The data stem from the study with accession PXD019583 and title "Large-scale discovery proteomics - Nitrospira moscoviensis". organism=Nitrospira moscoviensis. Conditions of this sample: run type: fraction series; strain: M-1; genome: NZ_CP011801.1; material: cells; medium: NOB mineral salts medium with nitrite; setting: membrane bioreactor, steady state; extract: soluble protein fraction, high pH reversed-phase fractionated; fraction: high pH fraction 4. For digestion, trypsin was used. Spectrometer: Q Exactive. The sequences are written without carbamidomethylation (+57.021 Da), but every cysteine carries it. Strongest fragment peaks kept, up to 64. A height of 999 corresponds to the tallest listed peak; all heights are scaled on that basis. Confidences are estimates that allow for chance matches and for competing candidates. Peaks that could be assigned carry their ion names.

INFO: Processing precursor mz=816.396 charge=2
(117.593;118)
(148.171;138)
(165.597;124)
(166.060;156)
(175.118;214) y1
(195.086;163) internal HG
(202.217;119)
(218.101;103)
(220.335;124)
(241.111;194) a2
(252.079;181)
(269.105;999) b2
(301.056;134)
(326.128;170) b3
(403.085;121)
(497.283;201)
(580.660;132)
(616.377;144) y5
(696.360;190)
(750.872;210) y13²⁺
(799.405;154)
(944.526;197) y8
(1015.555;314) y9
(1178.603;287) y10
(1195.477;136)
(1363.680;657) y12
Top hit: MHGQYAQAEQLLSR [very high, 99%]
Chemical formula: C69H110N22O22S; Calculated monoisotopic mass: 1630.7886 Da; Bonds covered: 8 of 13; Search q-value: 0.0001; Protein's organism: Nitrospira moscoviensis; Observed mass: 1630.777 Da